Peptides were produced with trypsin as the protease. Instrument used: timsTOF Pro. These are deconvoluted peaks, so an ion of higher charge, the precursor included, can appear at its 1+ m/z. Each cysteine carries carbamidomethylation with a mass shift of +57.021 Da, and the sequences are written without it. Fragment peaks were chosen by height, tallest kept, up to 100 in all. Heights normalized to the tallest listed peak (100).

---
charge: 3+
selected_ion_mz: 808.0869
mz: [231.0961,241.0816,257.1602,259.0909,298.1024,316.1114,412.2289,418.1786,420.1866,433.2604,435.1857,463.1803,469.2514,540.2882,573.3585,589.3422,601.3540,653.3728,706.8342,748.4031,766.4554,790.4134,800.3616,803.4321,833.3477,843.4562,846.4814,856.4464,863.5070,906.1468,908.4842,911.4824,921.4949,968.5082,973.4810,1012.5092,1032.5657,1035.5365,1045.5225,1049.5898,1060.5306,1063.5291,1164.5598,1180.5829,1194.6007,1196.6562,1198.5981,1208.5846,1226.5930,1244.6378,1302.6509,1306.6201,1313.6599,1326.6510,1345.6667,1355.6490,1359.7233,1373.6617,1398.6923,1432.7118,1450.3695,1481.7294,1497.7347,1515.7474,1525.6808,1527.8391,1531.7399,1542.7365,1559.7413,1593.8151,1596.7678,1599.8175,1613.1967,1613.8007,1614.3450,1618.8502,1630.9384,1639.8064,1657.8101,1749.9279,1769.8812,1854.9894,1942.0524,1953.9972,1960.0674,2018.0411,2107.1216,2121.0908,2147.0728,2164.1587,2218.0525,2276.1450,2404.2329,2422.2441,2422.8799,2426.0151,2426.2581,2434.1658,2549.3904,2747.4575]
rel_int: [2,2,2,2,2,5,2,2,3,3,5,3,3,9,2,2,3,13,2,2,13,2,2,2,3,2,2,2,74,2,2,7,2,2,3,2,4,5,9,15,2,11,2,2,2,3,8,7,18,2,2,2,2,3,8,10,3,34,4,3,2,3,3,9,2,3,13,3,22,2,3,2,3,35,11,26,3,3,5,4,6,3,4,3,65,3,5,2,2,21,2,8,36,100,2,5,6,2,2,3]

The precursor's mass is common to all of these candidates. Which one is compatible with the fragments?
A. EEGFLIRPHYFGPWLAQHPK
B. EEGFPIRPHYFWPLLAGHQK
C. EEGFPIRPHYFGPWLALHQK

B, i.e. EEGFPIRPHYFWPLLAGHQK. How many b and y ions does each candidate match? 8 for A, 24 for B and 16 for C.

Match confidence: confident
Peak identities: 231.0961 (a2), 241.0816 (b2-H2O), 257.1602 (y2-H2O), 259.0909 (b2), 298.1024 (b3-H2O), 316.1114 (b3), 412.2289 (y3), 435.1857 (a4), 463.1803 (b4), 469.2514 (y4), 540.2882 (y5), 589.3422 (int. PLLAGH), 601.3540 (int. PIRPH), 653.3728 (y6), 766.4554 (y7), 846.4814 (y8-NH3), 863.5070 (y8), 1032.5657 (y9-NH3), 1035.5365 (a9), 1045.5225 (b9-H2O), 1049.5898 (y9), 1063.5291 (b9), 1196.6562 (y10), 1198.5981 (a10), 1208.5846 (b10-H2O), 1226.5930 (b10), 1345.6667 (a11), 1355.6490 (b11-H2O), 1359.7233 (y11), 1373.6617 (b11), 1531.7399 (a12), 1559.7413 (b12), 1593.8151 (y13), 1749.9279 (y14), 1769.8812 (b14), 1953.9972 (b16), 1960.0674 (y16), 2107.1216 (y17), 2164.1587 (y18), 2276.1450 (b19), 2422.2441 (p)